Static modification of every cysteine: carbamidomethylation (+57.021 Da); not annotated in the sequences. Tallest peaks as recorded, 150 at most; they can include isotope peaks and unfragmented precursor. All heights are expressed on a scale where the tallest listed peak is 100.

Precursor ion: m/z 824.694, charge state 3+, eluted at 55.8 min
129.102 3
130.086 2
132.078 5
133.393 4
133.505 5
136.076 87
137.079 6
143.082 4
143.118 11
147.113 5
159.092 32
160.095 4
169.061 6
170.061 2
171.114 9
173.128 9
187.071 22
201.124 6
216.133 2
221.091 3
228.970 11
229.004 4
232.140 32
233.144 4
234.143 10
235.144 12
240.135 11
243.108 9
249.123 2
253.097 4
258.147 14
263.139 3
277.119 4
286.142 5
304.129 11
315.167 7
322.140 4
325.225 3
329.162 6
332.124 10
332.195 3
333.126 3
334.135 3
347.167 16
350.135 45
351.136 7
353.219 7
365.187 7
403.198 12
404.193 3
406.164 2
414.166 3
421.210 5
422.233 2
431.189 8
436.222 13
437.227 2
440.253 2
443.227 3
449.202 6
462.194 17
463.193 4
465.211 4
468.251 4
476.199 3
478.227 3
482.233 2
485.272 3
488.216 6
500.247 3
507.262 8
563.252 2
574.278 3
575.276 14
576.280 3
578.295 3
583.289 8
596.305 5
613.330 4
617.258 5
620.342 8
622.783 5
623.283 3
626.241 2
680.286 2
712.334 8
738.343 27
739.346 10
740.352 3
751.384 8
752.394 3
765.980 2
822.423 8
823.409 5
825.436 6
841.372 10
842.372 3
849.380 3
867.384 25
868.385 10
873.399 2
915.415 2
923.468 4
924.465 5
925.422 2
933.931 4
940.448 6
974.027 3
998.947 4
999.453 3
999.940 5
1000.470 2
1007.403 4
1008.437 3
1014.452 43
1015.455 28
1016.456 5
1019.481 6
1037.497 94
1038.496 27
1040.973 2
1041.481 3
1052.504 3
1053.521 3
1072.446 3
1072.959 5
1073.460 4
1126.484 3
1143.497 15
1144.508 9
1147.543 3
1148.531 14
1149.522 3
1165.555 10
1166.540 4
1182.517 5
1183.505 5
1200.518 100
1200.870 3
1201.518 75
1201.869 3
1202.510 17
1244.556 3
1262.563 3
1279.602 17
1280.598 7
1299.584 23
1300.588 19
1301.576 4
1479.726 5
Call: AAWM[+15.9949]MDREPNSDETAMLAAMSK [almost certain, 98%]
Theoretical neutral mass: 2471.0589 Da; Matched intensity: 14%; Bonds covered: 14 of 21; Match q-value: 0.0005; Measured neutral mass: 2471.060 Da
Assigned peaks: 129.102 (y1-H2O), 130.086 (y1-NH3), 143.082 (b2), 147.113 (y1), 159.092 (imm. W), 160.095 (imm. W isotope), 216.133 (y2-H2O), 234.143 (y2), 329.162 (b3), 365.187 (y3), 403.198 (y8-NH3++), 436.222 (y4), 437.227 (y4 isotope), 476.199 (b4), 507.262 (y5), 575.276 (y11-H2O++), 620.342 (y6), 751.384 (y7), 752.394 (y7 isotope), 822.423 (y8), 867.384 (y16-NH3++), 923.468 (y9), 998.947 (y18++), 999.453 (y18++ isotope), 1007.403 (b8), 1052.504 (y10), 1072.446 (y19++)
Likely co-fragmented peptide: GISLNQPVEEFGTMK/2 at m/z 825.41, with 171.114 (b2), 258.147 (b3), 485.272 (b5), 583.289 (y5), 613.330 (b6), 712.334 (y6), 841.372 (y7), 940.448 (y8), 1037.497 (y9), 1165.555 (y10), 1279.602 (y11), 1479.726 (y13)

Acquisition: Experimental condition: organism: Metallosphaera javensis; material: whole cells; treatment: none (host monoculture). The enzyme used for digestion was trypsin. The mass spectrometer used was Orbitrap Exploris 480, with HCD as the fragmentation method.